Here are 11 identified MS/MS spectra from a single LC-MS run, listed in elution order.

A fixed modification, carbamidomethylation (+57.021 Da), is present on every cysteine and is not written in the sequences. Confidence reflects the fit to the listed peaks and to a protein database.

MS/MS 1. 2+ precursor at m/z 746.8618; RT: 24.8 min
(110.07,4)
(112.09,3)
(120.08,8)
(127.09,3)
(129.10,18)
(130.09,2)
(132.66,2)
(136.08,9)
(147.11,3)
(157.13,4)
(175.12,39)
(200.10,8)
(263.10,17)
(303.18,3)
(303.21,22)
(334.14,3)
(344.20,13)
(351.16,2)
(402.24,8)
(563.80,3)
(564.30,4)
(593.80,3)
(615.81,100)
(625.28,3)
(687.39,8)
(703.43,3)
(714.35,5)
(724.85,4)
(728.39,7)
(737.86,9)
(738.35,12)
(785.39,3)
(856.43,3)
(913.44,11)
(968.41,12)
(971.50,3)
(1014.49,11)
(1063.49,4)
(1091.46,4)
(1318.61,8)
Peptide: FDAQTGADREVQR [probable]
Explained intensity: 63% | From protein: 26S proteasome regulatory subunit 6B (DPMN_095798, A0A9D4R342)
Labelled peaks: {"112.09": "imm(R-NH3)", "120.08": "imm(F)", "175.12": "y1", "200.10": "internal-AQ", "263.10": "b2", "303.18": "y2", "334.14": "b3", "402.24": "y3", "615.81": "y11 2+", "687.39": "y5", "737.86": "prec-H2O 2+", "738.35": "prec-NH3 2+", "785.39": "y6-NH3", "856.43": "y7-NH3", "1014.49": "y9-NH3", "1318.61": "b12"}

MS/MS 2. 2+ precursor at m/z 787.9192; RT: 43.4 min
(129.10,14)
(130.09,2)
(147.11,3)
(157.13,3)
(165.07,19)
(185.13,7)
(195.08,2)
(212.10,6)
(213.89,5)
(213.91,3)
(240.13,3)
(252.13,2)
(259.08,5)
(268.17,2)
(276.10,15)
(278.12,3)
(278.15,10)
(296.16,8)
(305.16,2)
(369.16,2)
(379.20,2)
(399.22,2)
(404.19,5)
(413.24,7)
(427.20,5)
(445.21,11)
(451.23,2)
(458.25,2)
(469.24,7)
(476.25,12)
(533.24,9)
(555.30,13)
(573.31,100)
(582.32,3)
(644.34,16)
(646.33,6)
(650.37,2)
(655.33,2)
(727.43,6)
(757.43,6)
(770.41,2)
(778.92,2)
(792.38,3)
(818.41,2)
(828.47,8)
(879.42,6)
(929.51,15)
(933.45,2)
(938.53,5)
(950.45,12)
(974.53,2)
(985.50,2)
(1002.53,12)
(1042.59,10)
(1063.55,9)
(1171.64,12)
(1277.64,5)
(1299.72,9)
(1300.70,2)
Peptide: M(ox)QKEITALAPPTMK [confident]
Explained intensity: 75%
Labelled peaks: {"129.10": "y1-H2O", "130.09": "y1-NH3", "147.11": "y1", "157.13": "internal-AL-CO", "185.13": "internal-AL", "212.10": "b2-CH4SO", "259.08": "b2-NH3", "276.10": "b2", "278.15": "y2", "296.16": "internal-PPT", "379.20": "y3", "404.19": "b3", "427.20": "internal-PPTM", "458.25": "y4-H2O", "469.24": "b4-CH4SO", "476.25": "y4", "533.24": "b4", "555.30": "y5-H2O", "573.31": "y5", "644.34": "y6", "646.33": "b5", "650.37": "y12 2+", "757.43": "y7", "778.92": "prec-H2O 2+", "818.41": "b7", "828.47": "y8", "929.51": "y9", "938.53": "b9-CH4SO", "974.53": "a9", "985.50": "b9-NH3", "1002.53": "b9", "1042.59": "y10", "1171.64": "y11", "1299.72": "y12"}

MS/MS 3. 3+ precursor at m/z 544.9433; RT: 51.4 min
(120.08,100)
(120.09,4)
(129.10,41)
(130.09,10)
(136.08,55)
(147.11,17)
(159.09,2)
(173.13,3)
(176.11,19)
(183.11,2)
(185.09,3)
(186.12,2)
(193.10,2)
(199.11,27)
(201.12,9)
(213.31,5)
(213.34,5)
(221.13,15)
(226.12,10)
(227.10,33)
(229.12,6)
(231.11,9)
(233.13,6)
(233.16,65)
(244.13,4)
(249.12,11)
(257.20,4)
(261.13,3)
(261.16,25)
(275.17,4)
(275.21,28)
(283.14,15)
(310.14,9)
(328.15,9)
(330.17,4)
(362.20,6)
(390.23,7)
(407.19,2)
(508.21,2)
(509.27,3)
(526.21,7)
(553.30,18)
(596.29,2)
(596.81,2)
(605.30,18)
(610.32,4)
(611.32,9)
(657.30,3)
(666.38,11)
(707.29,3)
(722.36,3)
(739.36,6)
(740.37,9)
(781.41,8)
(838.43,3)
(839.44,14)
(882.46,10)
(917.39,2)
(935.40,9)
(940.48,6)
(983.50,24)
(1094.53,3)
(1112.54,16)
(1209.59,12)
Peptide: IFYPETTDIYDKK [confident]
Explained intensity: 73% | From protein: Ras GTPase-activating-like protein IQGAP1 (DPMN_106592, A0A9D4K591)
Labelled peaks: {"120.08": "imm(F)", "129.10": "y1-H2O", "130.09": "y1-NH3", "136.08": "imm(Y)", "147.11": "y1", "199.11": "internal-PE-CO", "201.12": "internal-DI-CO", "227.10": "internal-PE", "229.12": "internal-DI", "233.16": "a2", "244.13": "internal-DK", "257.20": "y2-H2O", "261.16": "b2", "275.21": "y2", "310.14": "internal-PET-H2O", "328.15": "internal-PET", "390.23": "y3", "407.19": "internal-YDK", "553.30": "y4", "596.29": "y10-H2O 2+", "605.30": "y10 2+", "666.38": "y5", "781.41": "y6", "882.46": "y7", "983.50": "y8", "1094.53": "y9-H2O", "1112.54": "y9", "1209.59": "y10"}
Looks chimeric with: FTVETFSAGK/2 at m/z 543.78, with b2 249.12, y4 362.20, y5 509.27, y6 610.32, y7 739.36, y8 838.43

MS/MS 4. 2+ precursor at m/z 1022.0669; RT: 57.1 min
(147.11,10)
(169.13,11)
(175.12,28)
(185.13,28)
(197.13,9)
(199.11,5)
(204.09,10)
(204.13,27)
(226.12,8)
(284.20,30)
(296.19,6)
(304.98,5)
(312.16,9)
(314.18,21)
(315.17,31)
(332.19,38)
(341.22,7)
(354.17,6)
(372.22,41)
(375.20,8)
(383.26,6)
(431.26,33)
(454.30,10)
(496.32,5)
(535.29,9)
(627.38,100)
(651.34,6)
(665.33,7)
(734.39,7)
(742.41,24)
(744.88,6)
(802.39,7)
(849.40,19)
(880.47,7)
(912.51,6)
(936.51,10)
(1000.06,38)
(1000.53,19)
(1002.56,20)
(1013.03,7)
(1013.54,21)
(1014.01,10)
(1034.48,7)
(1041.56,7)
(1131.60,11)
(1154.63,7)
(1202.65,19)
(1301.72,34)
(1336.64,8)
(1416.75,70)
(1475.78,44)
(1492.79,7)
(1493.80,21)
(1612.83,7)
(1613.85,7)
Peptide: IAVVANPSHLEAVDPVVQGK [confident]
Explained intensity: 67% | From protein: oxoglutarate dehydrogenase (succinyl-transferring) (DPMN_024570, A0A9D4LPE3)
Labelled peaks: {"147.11": "y1", "169.13": "internal-PV-CO", "185.13": "b2", "197.13": "internal-PV", "204.13": "y2", "284.20": "b3", "296.19": "internal-PVV", "312.16": "internal-VDP", "314.18": "y3-H2O", "315.17": "y3-NH3", "332.19": "y3", "341.22": "internal-AVVA", "383.26": "b4", "431.26": "y4", "454.30": "b5", "627.38": "y6", "742.41": "y7", "880.47": "y17 2+", "912.51": "y9", "1002.56": "b10", "1013.54": "prec-NH3 2+", "1041.56": "y10", "1131.60": "b11", "1154.63": "y11", "1202.65": "b12", "1301.72": "b13", "1416.75": "b14", "1475.78": "y14"}

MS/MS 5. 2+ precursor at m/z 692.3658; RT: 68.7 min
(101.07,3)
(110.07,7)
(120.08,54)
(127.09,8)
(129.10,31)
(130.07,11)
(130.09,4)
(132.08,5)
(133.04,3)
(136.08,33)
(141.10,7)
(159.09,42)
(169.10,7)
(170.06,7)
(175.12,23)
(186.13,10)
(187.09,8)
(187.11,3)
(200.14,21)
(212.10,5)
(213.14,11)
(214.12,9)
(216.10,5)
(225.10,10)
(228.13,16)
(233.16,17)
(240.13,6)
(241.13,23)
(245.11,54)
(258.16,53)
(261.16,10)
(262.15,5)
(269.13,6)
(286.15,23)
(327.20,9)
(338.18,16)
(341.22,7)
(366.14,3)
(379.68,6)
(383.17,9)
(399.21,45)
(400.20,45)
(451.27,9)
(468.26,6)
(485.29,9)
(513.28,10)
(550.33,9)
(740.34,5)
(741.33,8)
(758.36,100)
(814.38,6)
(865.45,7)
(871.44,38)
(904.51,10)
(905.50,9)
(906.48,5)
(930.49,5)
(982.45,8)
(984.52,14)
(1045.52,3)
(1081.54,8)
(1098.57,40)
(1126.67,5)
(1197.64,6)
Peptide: WVNILPFDHSR [confident]
Explained intensity: 62%
Labelled peaks: {"110.07": "imm(H)", "120.08": "imm(F)", "159.09": "imm(W)", "175.12": "y1", "200.14": "internal-NI-CO", "214.12": "internal-VN", "225.10": "internal-HS", "228.13": "internal-NI", "258.16": "a2", "262.15": "y2", "286.15": "b2", "327.20": "internal-VNI", "341.22": "internal-NIL", "379.68": "y6 2+", "383.17": "b3-NH3", "399.21": "y3", "400.20": "b3", "485.29": "a4", "513.28": "b4", "740.34": "y6-H2O", "741.33": "y6-NH3", "758.36": "y6", "871.44": "y7", "984.52": "y8", "1081.54": "y9-NH3", "1098.57": "y9", "1197.64": "y10"}

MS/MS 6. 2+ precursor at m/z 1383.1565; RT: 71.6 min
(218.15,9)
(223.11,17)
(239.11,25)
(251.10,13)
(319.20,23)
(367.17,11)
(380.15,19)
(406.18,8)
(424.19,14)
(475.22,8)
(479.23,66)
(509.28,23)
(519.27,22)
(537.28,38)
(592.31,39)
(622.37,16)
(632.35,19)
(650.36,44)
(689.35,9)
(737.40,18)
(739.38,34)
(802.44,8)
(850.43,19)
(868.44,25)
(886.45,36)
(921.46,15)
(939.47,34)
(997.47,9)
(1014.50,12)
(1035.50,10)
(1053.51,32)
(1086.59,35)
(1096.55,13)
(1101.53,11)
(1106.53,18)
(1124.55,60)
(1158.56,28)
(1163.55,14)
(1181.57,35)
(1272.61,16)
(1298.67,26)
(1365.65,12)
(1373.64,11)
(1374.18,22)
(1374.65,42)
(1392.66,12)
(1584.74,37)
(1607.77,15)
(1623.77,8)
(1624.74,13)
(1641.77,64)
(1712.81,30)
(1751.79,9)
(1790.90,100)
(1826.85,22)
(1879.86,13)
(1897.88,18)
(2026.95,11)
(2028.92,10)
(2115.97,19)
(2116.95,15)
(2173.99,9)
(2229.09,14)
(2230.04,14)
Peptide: HTGAGILSMANAGPNTNGSQFFLCTAK [confident]
Explained intensity: 79%
Labelled peaks: {"218.15": "y2", "239.11": "b2", "319.20": "y3", "367.17": "b4", "406.18": "b5-H2O", "424.19": "b5", "479.23": "y4", "509.28": "a6", "519.27": "b6-H2O", "537.28": "b6", "592.31": "y5", "632.35": "b7-H2O", "650.36": "b7", "737.40": "b8", "739.38": "y6", "850.43": "b9-H2O", "868.44": "b9", "886.45": "y7", "921.46": "b10-H2O", "939.47": "b10", "997.47": "y8-NH3", "1014.50": "y8", "1035.50": "b11-H2O", "1053.51": "b11", "1096.55": "a12", "1101.53": "y9", "1106.53": "b12-H2O", "1124.55": "b12", "1158.56": "y10", "1163.55": "b13-H2O", "1181.57": "b13", "1272.61": "y11", "1373.64": "y12", "1374.18": "prec-H2O 2+", "1374.65": "prec-NH3 2+", "1392.66": "b15", "1584.74": "y14", "1607.77": "b17", "1623.77": "y15-H2O", "1624.74": "y15-NH3", "1641.77": "y15", "1712.81": "y16", "1751.79": "b19", "1826.85": "y17", "1879.86": "b20", "1897.88": "y18", "2026.95": "b21", "2028.92": "y19", "2115.97": "y20", "2173.99": "b22"}

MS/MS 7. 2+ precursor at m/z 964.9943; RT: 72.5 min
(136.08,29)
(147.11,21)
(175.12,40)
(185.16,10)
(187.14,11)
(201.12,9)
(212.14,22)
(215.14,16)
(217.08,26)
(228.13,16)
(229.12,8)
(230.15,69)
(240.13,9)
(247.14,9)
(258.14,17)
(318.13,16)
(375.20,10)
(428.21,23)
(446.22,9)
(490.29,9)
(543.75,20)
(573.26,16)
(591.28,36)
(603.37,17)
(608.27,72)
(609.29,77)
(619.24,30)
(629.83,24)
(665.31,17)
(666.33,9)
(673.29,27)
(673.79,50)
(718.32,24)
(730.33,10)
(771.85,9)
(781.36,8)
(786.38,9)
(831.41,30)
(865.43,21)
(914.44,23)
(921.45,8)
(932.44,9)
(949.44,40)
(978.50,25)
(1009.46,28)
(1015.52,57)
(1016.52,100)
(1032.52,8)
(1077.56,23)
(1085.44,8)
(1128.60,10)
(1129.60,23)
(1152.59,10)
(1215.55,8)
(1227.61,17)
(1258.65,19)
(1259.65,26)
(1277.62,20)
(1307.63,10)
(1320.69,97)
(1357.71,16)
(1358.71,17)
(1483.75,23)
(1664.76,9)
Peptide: TDTKYPAGFMDVITIEK [probable]
Explained intensity: 29%
Labelled peaks: {"136.08": "imm(Y)", "147.11": "y1", "217.08": "b2", "258.14": "y2-H2O", "318.13": "b3", "428.21": "b4-H2O", "446.22": "b4", "490.29": "y4", "591.28": "b5-H2O", "603.37": "y5", "609.29": "b5", "1077.56": "y9-H2O", "1152.59": "y10", "1320.69": "y12", "1483.75": "y13"}

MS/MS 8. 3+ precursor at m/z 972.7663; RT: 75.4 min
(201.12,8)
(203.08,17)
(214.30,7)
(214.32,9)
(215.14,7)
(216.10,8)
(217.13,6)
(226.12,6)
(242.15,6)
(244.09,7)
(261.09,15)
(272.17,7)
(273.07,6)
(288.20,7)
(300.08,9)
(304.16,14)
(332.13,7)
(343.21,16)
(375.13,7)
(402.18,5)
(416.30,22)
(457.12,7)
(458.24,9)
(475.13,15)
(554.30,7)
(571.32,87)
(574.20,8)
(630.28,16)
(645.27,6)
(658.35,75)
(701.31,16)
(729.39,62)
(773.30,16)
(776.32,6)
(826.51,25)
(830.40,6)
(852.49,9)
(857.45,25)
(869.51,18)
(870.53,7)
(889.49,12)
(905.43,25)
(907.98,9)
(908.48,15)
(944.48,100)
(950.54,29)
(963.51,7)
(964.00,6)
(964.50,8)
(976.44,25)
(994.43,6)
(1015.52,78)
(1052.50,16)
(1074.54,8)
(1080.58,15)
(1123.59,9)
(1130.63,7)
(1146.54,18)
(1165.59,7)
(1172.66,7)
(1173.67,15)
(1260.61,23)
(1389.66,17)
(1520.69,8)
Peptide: AMEAGGQTTFCLQMENMASQASPGIER as its M+1 isotope [probable]
Explained intensity: 55%
Labelled peaks: {"203.08": "b2", "216.10": "internal-SQ", "242.15": "internal-LQ", "244.09": "internal-EN", "261.09": "internal-ME", "304.16": "y2", "332.13": "b3", "402.18": "internal-CLQ", "554.30": "y5-NH3", "571.32": "y5", "645.27": "b7", "658.35": "y6", "729.39": "y7", "857.45": "y8", "944.48": "y9", "994.43": "b10", "1015.52": "y10", "1146.54": "y11", "1260.61": "y12", "1389.66": "y13", "1520.69": "y14"}

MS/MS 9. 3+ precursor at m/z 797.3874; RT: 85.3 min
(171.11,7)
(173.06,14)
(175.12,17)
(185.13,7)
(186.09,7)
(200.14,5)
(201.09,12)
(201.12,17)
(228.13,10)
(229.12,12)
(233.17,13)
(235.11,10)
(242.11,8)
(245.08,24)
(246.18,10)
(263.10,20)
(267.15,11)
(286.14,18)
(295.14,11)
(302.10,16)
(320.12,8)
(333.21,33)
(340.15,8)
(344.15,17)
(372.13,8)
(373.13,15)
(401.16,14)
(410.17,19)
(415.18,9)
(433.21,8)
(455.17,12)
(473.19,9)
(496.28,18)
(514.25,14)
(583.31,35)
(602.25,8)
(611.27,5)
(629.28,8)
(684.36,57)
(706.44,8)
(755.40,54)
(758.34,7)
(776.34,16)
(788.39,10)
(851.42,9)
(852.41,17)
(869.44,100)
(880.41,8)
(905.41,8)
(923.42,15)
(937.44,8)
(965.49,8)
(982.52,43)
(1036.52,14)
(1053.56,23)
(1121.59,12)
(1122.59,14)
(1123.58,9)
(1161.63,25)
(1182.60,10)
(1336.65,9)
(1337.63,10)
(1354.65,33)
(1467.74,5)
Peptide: GVEDLDFFIGDEALNATSYSVK [confident]
Explained intensity: 81% | From protein: Actin-related protein 3 (DPMN_061012, A0A9D4C722)
Labelled peaks: {"171.11": "internal-IG", "173.06": "internal-GD", "185.13": "internal-AL", "186.09": "internal-NA", "200.14": "internal-LN-CO", "201.09": "internal-EA", "201.12": "internal-VE-CO", "228.13": "internal-LN", "229.12": "internal-VE", "235.11": "internal-DF-CO", "245.08": "internal-ED", "246.18": "y2", "263.10": "internal-DF", "267.15": "internal-FF-CO", "286.14": "b3", "295.14": "internal-FF", "302.10": "internal-GDE", "333.21": "y3", "344.15": "internal-VED", "373.13": "internal-GDEA", "401.16": "b4", "415.18": "internal-IGDE", "433.21": "internal-FIGD", "473.19": "internal-EDLD", "496.28": "y4", "514.25": "b5", "583.31": "y5", "611.27": "b6-H2O", "629.28": "b6", "684.36": "y6", "755.40": "y7", "758.34": "b7-H2O", "776.34": "b7", "851.42": "y8-H2O", "852.41": "y8-NH3", "869.44": "y8", "905.41": "b8-H2O", "923.42": "b8", "965.49": "y9-NH3", "982.52": "y9", "1036.52": "y10-NH3", "1053.56": "y10", "1182.60": "y11", "1336.65": "y13-H2O", "1337.63": "y13-NH3", "1354.65": "y13", "1467.74": "y14"}

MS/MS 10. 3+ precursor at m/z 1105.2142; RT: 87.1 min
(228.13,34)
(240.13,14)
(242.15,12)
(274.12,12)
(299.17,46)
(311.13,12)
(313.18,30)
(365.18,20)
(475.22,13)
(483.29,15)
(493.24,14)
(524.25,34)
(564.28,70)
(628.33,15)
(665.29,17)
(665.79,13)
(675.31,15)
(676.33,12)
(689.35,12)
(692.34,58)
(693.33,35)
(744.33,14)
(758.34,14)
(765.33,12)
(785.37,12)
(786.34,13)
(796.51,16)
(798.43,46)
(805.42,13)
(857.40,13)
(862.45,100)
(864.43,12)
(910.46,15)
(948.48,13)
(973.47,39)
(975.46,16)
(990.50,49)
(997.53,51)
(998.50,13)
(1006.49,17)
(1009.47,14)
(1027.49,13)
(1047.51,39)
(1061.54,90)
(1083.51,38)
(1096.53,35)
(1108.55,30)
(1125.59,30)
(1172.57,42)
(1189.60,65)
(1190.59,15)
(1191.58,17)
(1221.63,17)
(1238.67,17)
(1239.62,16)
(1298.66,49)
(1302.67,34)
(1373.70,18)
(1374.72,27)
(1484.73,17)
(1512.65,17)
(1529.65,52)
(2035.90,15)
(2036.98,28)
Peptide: GYGFVDFETNQAAELAVQALQAQGIQAQM(ox)AK [probable]
Explained intensity: 52% | From protein: RRM domain-containing protein (DPMN_063662, A0A9D4CAY4)
Labelled peaks: {"228.13": "internal-VQ", "242.15": "internal-LQ", "299.17": "internal-AVQ", "313.18": "internal-QAL", "365.18": "y3", "493.24": "y4", "524.25": "b5", "564.28": "y5", "675.31": "y6-NH3", "692.34": "y6", "786.34": "b7", "805.42": "y7", "862.45": "y8", "973.47": "y9-NH3", "990.50": "y9", "1061.54": "y10", "1125.59": "y11-CH4SO", "1172.57": "y11-NH3", "1189.60": "y11", "1302.67": "y12", "1373.70": "y13", "1484.73": "y14-NH3", "1529.65": "b14"}

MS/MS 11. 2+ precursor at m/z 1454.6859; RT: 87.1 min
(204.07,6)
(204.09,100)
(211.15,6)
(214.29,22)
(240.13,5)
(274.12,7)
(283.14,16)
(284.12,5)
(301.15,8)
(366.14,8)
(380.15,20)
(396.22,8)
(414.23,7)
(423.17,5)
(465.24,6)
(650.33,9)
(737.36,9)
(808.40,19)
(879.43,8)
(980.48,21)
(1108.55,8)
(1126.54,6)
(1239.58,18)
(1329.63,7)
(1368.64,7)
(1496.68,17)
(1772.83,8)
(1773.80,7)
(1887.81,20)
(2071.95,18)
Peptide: EKLCYVALDFEQEM(ox)RTAASSSSLEK [probable]
Explained intensity: 29% | From protein: Actin (DPMN_090914, A0A9D4L0N4)
Labelled peaks: {"240.13": "b2-H2O", "423.17": "internal-CYV", "650.33": "y6", "737.36": "y7", "808.40": "y8", "879.43": "y9", "980.48": "y10", "1239.58": "b10", "1368.64": "b11", "1496.68": "b12"}

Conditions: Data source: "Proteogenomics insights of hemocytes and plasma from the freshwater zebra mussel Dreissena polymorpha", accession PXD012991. organism=Dreissena polymorpha. Enzyme: trypsin. For these measurements the instrument was Q Exactive.